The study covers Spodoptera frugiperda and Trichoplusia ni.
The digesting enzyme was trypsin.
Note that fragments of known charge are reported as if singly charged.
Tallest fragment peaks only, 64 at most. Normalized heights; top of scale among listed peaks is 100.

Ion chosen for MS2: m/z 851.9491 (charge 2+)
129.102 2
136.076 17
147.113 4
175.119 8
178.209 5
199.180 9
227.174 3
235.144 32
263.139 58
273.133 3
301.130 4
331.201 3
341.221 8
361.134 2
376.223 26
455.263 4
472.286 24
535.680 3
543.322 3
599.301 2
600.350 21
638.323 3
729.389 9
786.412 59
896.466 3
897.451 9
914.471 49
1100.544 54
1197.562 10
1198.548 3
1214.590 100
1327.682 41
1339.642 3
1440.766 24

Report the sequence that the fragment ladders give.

Precursor m/z = 851.9491, charge = 2+, neutral mass = 1701.884 Da.

With water plus a proton (19.018) as the starting point, the y ladder from the C-terminus reads:
y1 175.119: +156.101 = R
y ion 472.286: +297.167 = a stretch that the mass alone does not identify
y ion 543.322: +71.036 = A
y ion 600.350: +57.028 = G
y ion 729.389: +129.039 = E
y ion 786.412: +57.023 = G
y ion 914.471: +128.059 = Q
y ion 1100.544: +186.073 = W
y ion 1214.590: +114.046 = N
y ion 1327.682: +113.092 = L/I
y ion 1440.766: +113.084 = L/I
Remainder from the last y ion to MH+: 262.12 = a gap that could be V + Y

b series, read from the N-terminus, starting from a proton (1.007):
b2 263.139: +262.132 = a gap that could be V + Y
b3 376.223: +113.084 = L/I

From these steps alone: <262.132>LLNWQGEGA<297.167>R. I and L are not distinguished.

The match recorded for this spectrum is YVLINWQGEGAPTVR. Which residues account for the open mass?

- YV: calculated 262.132, observed 262.132
- PTV: calculated 297.169, observed 297.167
Its calculated mass is 1701.884 Da, and the precursor gives 1701.884.

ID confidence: 0.99
Explained peaks:
- 1214.590: y11
- 786.412: y8
- 263.139: b2
- 1100.544: y10
- 914.471: y9
- 1327.682: y12
- 235.144: a2
- 376.223: b3
- 1440.766: y13
- 472.286: y4
- 600.350: y6
- 136.076: immonium Y
- 1197.562: y11-NH3
- 729.389: y7
- 199.180: LI-CO internal
- 897.451: y9-NH3
- 175.119: y1
- 341.221: LIN internal
- 455.263: y4-NH3
- 301.130: NW internal
- 896.466: y9-H2O
- 227.174: LI internal
- 273.133: NW-CO internal
- 543.322: y5